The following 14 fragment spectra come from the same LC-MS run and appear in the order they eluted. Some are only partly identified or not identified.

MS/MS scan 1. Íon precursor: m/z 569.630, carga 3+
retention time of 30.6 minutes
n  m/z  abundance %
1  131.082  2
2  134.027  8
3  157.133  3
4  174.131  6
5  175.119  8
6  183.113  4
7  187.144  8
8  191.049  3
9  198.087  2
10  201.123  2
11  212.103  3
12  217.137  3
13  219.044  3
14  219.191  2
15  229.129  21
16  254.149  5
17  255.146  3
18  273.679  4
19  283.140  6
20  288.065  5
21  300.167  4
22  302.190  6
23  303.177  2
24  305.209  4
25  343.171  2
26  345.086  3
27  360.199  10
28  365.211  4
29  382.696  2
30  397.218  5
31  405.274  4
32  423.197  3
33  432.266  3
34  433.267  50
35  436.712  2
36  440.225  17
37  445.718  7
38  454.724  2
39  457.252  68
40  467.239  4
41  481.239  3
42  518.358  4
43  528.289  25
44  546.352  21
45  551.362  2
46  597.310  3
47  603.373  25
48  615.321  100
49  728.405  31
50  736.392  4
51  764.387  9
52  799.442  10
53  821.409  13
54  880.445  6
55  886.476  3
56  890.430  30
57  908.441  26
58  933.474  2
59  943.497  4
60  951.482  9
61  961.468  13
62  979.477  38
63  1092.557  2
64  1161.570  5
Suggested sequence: [+304.2054]-QLGC[+58.0055]GSAISAPGGAR
Est. probability: 0.90
Peaks accounted for:
615.321	y7
457.252	y5
433.267	b1
979.477	b7
728.405	y8
890.430	b6-H2O
908.441	b6
528.289	y6
603.373	b3
229.129	y5 2+
546.352	b2
440.225	y5-NH3
961.468	b7-H2O
821.409	b5
799.442	y9
360.199	y4
951.482	a7
764.387	b4
175.119	y1
283.140	int(APGG)
880.445	a6
183.113	int(IS-H2O)
943.497	y11
736.392	a4
518.358	a2
405.274	a1
219.044	int(GC[+58.0055])
212.103	int(PGG)
597.310	y7-H2O
886.476	y10
191.049	int(GC[+58.0055]-CO)
1092.557	b8
201.123	int(IS)
343.171	y4-NH3
303.177	y3

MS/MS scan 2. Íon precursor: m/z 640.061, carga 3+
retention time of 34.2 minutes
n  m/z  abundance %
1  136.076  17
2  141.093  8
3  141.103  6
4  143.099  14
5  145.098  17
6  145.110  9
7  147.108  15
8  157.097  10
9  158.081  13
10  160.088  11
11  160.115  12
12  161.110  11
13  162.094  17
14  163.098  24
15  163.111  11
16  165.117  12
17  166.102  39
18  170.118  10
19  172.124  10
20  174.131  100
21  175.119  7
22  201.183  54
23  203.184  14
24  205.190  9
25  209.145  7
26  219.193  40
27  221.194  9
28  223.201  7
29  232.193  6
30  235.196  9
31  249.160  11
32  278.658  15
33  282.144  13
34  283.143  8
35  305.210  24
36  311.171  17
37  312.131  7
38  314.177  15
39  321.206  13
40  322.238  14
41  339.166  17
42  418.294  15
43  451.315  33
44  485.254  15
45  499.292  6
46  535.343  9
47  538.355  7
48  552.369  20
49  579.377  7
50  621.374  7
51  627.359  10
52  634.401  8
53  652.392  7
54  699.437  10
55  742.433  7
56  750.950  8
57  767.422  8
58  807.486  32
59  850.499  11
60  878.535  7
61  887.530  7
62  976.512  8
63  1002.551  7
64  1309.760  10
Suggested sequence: (+304.21)-LSITK(+304.21)DNSK(+304.21)
Est. probability: 0.90
Peaks accounted for:
451.315	y1
305.210	tag ion
418.294	b1
750.950	y8 2+
767.422	y4
652.392	y3
742.433	y8-NH3 2+
538.355	y2

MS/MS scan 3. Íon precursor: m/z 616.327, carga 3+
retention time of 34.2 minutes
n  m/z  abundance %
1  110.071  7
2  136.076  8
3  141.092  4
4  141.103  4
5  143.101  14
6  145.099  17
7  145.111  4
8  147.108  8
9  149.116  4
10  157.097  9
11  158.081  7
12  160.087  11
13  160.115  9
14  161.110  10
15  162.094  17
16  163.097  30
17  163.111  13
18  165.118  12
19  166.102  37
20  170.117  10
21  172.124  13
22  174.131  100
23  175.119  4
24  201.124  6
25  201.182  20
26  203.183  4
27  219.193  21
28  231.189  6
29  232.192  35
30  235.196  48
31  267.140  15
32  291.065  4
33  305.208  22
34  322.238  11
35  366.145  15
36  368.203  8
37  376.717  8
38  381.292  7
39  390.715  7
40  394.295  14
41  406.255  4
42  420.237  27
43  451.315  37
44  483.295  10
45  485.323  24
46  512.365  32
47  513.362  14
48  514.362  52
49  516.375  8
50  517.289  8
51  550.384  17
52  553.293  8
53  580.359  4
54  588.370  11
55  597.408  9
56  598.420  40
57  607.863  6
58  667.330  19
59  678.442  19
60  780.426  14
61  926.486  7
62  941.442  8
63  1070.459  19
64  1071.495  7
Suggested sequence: [+304.2054]-TM[+15.9949]NIC[+58.0055]EVGAVK[+304.2054]
Est. probability: 0.90
Peaks accounted for:
451.315	y1
305.208	tag ion
667.330	b3
678.442	y4
1070.459	b6
550.384	y2
780.426	b4
941.442	b5
553.293	b2
406.255	b1

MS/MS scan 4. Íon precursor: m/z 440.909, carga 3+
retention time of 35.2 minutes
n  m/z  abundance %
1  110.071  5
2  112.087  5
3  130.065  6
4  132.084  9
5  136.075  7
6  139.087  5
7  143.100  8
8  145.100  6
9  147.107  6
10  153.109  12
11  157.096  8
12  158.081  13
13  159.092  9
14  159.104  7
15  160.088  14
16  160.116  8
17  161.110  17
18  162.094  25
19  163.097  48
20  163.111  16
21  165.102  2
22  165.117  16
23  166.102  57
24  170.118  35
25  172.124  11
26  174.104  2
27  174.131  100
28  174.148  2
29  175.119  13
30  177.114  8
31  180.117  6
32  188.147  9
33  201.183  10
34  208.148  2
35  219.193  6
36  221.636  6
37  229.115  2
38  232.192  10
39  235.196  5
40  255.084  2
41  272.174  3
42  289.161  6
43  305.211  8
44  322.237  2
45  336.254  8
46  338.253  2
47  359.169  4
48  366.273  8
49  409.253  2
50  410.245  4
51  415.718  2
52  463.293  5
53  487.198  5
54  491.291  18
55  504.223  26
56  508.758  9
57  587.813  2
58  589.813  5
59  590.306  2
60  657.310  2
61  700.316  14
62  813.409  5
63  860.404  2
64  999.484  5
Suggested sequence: [+304.2054]-WIGRPAC[+58.0055]R
Est. probability: 0.45
Close rivals: [+304.2054]-WLGRPAC[+58.0055]R, probability 0.45
Peaks accounted for, assuming the first:
504.223	y4
491.291	b1
700.316	y6-NH3
175.119	y1
159.092	immonium W
305.211	tag ion
463.293	a1
487.198	y4-NH3
813.409	y7-NH3
112.087	immonium R-NH3
409.253	b4 2+
415.718	y7 2+

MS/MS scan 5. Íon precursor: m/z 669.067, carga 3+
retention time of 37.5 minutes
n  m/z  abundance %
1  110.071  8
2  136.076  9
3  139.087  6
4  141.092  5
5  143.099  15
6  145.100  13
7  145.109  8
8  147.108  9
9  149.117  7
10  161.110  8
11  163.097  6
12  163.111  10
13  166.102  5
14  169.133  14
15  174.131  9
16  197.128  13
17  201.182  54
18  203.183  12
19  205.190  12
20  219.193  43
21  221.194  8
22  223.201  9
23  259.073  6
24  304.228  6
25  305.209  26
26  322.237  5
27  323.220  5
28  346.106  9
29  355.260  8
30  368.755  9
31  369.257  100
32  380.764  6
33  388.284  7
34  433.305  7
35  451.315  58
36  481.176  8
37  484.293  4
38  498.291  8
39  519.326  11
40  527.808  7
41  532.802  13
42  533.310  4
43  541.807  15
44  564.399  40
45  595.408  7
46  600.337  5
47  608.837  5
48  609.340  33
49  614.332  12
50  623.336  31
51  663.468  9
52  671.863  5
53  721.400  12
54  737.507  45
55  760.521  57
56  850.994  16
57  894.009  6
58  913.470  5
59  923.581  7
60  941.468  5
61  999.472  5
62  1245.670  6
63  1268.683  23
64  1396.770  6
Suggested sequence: [+304.2054]-K[+304.2054]PC[+58.0055]SYPVIK[+304.2054]
Est. probability: 0.90
Peaks accounted for:
369.257	b1 2+
451.315	y1
760.521	y4
737.507	b1
564.399	y2
623.336	b5 2+
305.209	tag ion
1268.683	y8
541.807	b4 2+
169.133	int(PV-CO)
197.128	int(PV)
532.802	b4-H2O 2+
721.400	b7 2+
614.332	b5-H2O 2+
346.106	int(PC[+58.0055]S)
663.468	y3
136.076	immonium Y
498.291	b3 2+
433.305	y1-H2O
923.581	y5
1245.670	b5
380.764	y4 2+
259.073	int(PC[+58.0055])
671.863	b6 2+

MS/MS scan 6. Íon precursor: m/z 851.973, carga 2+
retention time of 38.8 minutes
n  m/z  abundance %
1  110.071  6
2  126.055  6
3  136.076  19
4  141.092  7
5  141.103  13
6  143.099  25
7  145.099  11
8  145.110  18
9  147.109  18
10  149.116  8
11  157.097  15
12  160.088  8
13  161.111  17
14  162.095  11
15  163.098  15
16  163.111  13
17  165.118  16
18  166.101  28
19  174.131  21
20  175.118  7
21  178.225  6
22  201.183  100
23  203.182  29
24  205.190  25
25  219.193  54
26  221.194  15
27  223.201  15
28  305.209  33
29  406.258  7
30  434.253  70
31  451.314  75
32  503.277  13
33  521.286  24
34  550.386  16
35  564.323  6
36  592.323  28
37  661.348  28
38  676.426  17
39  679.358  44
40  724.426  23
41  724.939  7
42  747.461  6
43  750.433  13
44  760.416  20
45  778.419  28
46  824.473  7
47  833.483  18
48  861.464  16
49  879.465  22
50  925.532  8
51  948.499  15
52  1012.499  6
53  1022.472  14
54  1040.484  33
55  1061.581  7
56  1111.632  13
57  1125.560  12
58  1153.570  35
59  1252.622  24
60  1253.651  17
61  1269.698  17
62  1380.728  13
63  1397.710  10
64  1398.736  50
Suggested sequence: [+304.2054]-ESASVTC[+58.0055]LVK[+304.2054]
Est. probability: 0.90
Peaks accounted for:
451.314	y1
434.253	b1
679.358	b4
1153.570	b8
1040.484	b7
305.209	tag ion
778.419	b5
592.323	b3
661.348	b4-H2O
521.286	b2
1252.622	b9
879.465	b6
760.416	b5-H2O
1269.698	y9
550.386	y2
861.464	b6-H2O
1022.472	b7-H2O
1111.632	y7
503.277	b2-H2O
925.532	y5
406.258	a1
824.473	y4
564.323	a3

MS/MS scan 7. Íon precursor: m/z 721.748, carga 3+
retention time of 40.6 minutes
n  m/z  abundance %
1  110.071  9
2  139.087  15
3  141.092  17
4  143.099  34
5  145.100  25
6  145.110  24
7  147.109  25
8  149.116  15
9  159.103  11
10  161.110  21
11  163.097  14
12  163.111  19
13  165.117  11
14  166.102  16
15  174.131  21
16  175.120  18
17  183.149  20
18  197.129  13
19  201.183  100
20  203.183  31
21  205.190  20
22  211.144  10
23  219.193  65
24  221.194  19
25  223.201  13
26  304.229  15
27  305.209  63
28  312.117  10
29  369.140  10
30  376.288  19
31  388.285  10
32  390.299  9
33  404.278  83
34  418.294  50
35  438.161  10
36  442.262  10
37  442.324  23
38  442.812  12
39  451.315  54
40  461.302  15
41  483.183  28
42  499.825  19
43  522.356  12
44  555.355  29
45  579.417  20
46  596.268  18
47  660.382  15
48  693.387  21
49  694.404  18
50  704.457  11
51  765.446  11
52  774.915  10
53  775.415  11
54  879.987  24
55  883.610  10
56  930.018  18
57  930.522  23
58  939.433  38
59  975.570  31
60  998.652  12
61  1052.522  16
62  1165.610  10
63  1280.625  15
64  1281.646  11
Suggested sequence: [+304.2054]-ITC[+58.0055]SGDLLDK[+304.2054]K[+304.2054]
Est. probability: 0.90
Peaks accounted for:
305.209	tag ion
451.315	y1
418.294	b1
939.433	b6
499.825	y3 2+
1052.522	b7
1280.625	b9
998.652	y3
1165.610	b8
883.610	y2
390.299	a1

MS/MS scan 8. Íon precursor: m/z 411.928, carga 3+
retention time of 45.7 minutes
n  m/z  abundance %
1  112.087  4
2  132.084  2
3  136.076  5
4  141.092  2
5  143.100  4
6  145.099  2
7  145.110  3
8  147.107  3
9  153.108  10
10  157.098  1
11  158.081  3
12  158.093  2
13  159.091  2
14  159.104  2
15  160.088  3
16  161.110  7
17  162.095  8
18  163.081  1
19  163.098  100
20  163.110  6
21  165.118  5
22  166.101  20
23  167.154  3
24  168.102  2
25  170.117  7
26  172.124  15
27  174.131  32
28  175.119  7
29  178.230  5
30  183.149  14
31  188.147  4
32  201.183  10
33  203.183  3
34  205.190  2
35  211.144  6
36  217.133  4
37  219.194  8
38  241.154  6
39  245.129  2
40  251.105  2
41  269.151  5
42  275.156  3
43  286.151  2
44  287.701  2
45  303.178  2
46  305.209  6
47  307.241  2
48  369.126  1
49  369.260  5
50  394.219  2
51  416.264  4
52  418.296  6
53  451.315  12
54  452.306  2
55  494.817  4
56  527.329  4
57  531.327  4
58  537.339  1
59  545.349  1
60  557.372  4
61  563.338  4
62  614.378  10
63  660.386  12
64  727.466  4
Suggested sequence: (+304.21)-LRPFLGAR
Est. probability: 0.90
Peaks accounted for:
660.386	y6
175.119	y1
418.296	b1
494.817	b6 2+
563.338	y5
112.087	immonium R-NH3
557.372	b2-NH3
416.264	y4
158.093	y1-NH3
287.701	b2 2+
303.178	y3
286.151	y3-NH3

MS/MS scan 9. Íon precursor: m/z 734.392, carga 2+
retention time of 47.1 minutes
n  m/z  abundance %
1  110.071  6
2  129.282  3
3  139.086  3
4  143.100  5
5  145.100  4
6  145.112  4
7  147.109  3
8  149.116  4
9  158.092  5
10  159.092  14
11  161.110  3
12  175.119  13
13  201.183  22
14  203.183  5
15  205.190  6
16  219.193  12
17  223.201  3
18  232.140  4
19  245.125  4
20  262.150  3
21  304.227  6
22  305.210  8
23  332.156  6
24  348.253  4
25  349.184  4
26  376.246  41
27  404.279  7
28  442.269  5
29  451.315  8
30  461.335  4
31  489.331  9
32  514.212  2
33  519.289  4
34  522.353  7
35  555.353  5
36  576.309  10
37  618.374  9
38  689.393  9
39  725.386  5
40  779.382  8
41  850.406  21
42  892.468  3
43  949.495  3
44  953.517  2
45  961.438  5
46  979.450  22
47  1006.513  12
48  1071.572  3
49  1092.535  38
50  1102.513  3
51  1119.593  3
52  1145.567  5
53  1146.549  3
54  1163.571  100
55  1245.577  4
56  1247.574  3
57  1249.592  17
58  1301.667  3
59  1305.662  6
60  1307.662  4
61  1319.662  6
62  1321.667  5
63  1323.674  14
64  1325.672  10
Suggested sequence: [+304.2054]-ALEC[+58.0055]IGGISSR
Est. probability: 0.90
Peaks accounted for:
376.246	b1
1092.535	y10
979.450	y9
850.406	y8
175.119	y1
1006.513	b7
576.309	y6
689.393	y7
489.331	b2
618.374	b3
779.382	b4
305.210	tag ion
332.156	y3-NH3
158.092	y1-NH3
961.438	y9-H2O
725.386	precursor-H2O 2+
349.184	y3
348.253	a1
461.335	a2
519.289	y5
245.125	y2-NH3
949.495	b6
1119.593	b8
262.150	y2
892.468	b5

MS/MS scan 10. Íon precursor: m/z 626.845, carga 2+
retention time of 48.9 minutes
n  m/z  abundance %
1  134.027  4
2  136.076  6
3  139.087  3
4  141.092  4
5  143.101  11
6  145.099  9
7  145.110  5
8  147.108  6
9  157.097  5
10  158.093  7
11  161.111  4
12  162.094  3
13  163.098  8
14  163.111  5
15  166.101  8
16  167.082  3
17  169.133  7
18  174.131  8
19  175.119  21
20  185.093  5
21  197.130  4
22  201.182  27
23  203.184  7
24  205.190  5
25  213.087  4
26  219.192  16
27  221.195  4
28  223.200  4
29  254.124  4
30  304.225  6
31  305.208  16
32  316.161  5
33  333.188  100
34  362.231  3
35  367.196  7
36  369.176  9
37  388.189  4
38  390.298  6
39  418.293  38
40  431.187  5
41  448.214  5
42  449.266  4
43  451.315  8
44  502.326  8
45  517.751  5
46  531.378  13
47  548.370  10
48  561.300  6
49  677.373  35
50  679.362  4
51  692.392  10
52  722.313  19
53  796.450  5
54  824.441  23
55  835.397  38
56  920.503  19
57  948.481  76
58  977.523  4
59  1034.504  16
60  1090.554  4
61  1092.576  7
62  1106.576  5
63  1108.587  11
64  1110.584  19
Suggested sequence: [+304.2054]-LLC[+58.0055]LDGTR
Est. probability: 0.90
Peaks accounted for:
333.188	y3
418.293	b1
835.397	y7
175.119	y1
920.503	b5
722.313	y6
531.378	b2
692.392	b3
158.093	y1-NH3
390.298	a1
561.300	y5
316.161	y3-NH3
448.214	y4
431.187	y4-NH3
977.523	b6
388.189	int(LC[+58.0055]L)

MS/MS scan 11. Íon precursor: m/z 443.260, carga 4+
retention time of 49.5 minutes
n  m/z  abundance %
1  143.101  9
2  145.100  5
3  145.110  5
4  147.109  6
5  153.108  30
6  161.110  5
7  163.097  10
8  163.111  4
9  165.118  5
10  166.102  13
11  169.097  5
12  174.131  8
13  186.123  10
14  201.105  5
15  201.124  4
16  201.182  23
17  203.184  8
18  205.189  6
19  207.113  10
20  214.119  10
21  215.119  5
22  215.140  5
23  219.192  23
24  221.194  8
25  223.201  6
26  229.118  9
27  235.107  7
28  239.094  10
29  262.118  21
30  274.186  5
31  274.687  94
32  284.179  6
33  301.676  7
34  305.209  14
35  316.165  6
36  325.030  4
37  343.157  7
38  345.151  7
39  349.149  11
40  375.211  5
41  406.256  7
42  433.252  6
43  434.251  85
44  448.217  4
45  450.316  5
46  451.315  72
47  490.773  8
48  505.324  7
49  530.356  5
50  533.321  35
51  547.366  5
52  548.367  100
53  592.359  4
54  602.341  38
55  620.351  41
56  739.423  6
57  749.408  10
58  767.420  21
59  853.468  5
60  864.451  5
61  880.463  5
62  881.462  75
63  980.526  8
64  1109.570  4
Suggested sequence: (+304.21)-EVSFNVEIPK(+304.21)
Est. probability: 0.99
Peaks accounted for:
548.367	y2
274.687	y2 2+
434.251	b1
881.462	b5
451.315	y1
620.351	b3
602.341	b3-H2O
533.321	b2
767.420	b4
262.118	int(FN)
305.209	tag ion
349.149	int(SFN)
749.408	b4-H2O
214.119	int(NV)
186.123	int(NV-CO)
207.113	int(SF-CO)
229.118	int(VE)
980.526	b6
235.107	int(SF)
406.256	a1
343.157	int(NVE)
505.324	a2
739.423	a4
530.356	y2-H2O
853.468	a5
448.217	int(VSFN)
1109.570	b7
592.359	a3

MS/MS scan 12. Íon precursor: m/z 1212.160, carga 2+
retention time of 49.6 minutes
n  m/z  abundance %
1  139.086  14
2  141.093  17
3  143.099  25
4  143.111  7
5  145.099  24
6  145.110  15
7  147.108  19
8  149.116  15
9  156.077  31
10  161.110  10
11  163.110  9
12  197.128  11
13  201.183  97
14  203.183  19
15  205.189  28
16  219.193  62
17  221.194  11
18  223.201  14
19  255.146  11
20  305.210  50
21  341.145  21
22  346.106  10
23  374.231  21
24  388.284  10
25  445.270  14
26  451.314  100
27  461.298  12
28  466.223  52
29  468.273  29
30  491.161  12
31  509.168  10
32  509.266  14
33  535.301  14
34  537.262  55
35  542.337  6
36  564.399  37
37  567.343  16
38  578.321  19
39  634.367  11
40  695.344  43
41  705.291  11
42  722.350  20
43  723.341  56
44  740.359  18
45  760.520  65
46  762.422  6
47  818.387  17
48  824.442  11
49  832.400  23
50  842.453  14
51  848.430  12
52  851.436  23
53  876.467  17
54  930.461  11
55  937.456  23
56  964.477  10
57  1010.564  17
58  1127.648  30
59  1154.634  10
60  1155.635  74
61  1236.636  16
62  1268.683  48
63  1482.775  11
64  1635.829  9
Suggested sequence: [+304.2054]-C[+58.0055]AWK[+304.2054]PC[+58.0055]SYPVIK[+304.2054]
Est. probability: 0.90
Peaks accounted for:
451.314	y1
1155.635	b4
760.520	y4
723.341	b3
537.262	b2
466.223	b1
305.210	tag ion
1268.683	y8
695.344	a3
564.399	y2
1127.648	a4
832.400	b8 2+
509.266	a2
930.461	b10 2+
705.291	int(PC[+58.0055]SYPV)
509.168	int(PC[+58.0055]SY)
346.106	int(PC[+58.0055]S)

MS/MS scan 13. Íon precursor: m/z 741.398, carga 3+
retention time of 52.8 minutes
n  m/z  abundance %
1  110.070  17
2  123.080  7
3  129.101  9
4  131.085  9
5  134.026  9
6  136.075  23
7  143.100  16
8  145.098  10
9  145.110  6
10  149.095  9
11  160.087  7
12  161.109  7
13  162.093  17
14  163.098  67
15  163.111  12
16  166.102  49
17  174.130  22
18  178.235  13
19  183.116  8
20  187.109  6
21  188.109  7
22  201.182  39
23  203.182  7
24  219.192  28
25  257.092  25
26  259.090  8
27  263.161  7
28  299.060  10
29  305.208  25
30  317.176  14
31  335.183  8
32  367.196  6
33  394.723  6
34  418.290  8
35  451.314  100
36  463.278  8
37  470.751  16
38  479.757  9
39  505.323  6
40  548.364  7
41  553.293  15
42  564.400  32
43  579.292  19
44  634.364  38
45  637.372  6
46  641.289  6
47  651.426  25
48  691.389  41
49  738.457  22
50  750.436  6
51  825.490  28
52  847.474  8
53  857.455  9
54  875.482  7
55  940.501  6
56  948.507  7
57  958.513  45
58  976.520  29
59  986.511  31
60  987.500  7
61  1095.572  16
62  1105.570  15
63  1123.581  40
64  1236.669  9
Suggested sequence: [+304.2054]-SLEGPSTFLC[+58.0055]SSSLK[+304.2054]
Est. probability: 0.90
Peaks accounted for:
451.314	y1
958.513	b7-H2O
691.389	b4
1123.581	b8
634.364	b3
564.400	y2
986.511	y6
976.520	b7
825.490	y5
305.208	tag ion
651.426	y3
738.457	y4
1105.570	b8-H2O
857.455	b6-H2O
1236.669	b9
847.474	a6
875.482	b6
505.323	b2

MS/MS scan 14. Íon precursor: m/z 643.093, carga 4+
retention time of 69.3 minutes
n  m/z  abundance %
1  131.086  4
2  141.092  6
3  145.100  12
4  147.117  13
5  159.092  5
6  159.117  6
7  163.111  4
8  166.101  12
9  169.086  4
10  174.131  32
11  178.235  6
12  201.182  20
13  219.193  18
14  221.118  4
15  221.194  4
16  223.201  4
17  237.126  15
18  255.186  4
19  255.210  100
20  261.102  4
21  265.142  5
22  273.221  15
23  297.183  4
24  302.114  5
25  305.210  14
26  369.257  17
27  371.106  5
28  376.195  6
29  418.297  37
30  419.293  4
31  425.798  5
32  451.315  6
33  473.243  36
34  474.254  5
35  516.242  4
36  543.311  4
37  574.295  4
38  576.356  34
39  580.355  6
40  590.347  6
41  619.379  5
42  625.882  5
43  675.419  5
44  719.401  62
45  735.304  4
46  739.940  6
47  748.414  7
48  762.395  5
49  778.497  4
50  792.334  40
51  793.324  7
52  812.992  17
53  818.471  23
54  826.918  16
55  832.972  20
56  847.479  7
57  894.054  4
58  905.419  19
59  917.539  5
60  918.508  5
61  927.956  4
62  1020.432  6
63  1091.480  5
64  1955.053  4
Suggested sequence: [+304.2054]-IWDVVEK[+304.2054]ADIGC[+58.0055]TPGSGR
Est. probability: 0.90
Peaks accounted for:
719.401	b3
792.334	y8
418.297	b1
473.243	y5
818.471	b4
832.972	b9 2+
905.419	y9
826.918	y13 2+
237.126	y5 2+
305.210	tag ion
748.414	int(EK[+304.2054]AD)
1020.432	y10
376.195	y4
739.940	b7 2+
762.395	y12 2+
159.092	immonium W
1091.480	y11
917.539	b5
302.114	int(WD)
735.304	y7
574.295	y6

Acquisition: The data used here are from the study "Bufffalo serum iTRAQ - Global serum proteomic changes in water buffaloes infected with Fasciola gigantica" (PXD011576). Species of origin: Bos taurus. The study examines how infection with the liver fluke Fasciola gigantica changes the serum proteome of water buffaloes, in search of diagnostic biomarkers. Infected and mock-infected buffaloes were sampled at 3, 42 and 70 days post-infection, and pooled serum samples were compared by iTRAQ 8-plex labelling. Selected proteins were then validated by PRM. Serum depleted of abundant proteins (ProteoMiner), trypsin digested, iTRAQ 8-plex labelled, pooled, high-pH reversed-phase fractionated; nanoLC C18 on Orbitrap Fusion Lumos, positive DDA. Experimental condition: material: serum; extract: abundant protein depletion (ProteoMiner), tryptic peptides. The protease used was trypsin. Fragmentation method: HCD.